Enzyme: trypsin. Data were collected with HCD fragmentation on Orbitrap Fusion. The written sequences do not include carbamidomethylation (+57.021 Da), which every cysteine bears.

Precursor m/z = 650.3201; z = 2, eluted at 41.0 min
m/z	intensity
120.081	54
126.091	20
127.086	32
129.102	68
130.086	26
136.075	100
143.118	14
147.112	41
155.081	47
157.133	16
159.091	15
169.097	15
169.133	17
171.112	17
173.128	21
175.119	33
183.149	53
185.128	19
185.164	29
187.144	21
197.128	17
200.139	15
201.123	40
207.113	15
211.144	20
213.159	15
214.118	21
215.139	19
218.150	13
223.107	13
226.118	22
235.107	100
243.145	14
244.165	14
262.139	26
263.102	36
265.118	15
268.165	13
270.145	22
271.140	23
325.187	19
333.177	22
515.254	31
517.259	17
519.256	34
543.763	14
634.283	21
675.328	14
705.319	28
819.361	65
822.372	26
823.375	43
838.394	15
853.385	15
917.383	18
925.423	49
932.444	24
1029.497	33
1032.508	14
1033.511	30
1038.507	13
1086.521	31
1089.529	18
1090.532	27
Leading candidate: GGVGPINADWADK
How sure: 99%
Competing matches: n/a
Elemental formula: C57H86N16O19
Explained intensity: 33%
Bonds covered: 10 of 12
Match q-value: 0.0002
Measured neutral mass: 1298.626 Da
Stretches of unproven order: G1-V3
Peak assignments:
120.081	54	unknown
126.091	20	unknown
127.086	32	unknown
129.102	68	y1-H2O+
130.086	26	y1-NH3+
136.075	100	unknown
143.118	14	unknown
147.112	41	y1+
155.081	47	unknown
157.133	16	unknown
159.091	15	imm(W)
169.097	15	unknown
169.133	17	unknown
171.112	17	unknown
173.128	21	unknown
175.119	33	unknown
183.149	53	unknown
185.128	19	unknown
185.164	29	unknown
187.144	21	unknown
197.128	17	unknown
200.139	15	unknown
201.123	40	unknown
207.113	15	unknown
211.144	20	unknown
213.159	15	unknown
214.118	21	b3+
215.139	19	unknown
218.150	13	unknown
223.107	13	unknown
226.118	22	unknown
235.107	100	unknown
243.145	14	a4+
244.165	14	unknown
262.139	26	y2+
263.102	36	unknown
265.118	15	unknown
268.165	13	int GPI
270.145	22	unknown
271.140	23	b4+
325.187	19	int PIN
333.177	22	y3+
515.254	31	y9++
517.259	17	unknown
519.256	34	y4+
543.763	14	y10++
634.283	21	y5+
675.328	14	unknown
705.319	28	y6+
819.361	65	y7+
822.372	26	unknown
823.375	43	unknown
838.394	15	unknown
853.385	15	unknown
917.383	18	unknown
925.423	49	unknown
932.444	24	y8+
1029.497	33	y9+
1032.508	14	unknown
1033.511	30	unknown
1038.507	13	b11+
1086.521	31	y10+
1089.529	18	unknown
1090.532	27	unknown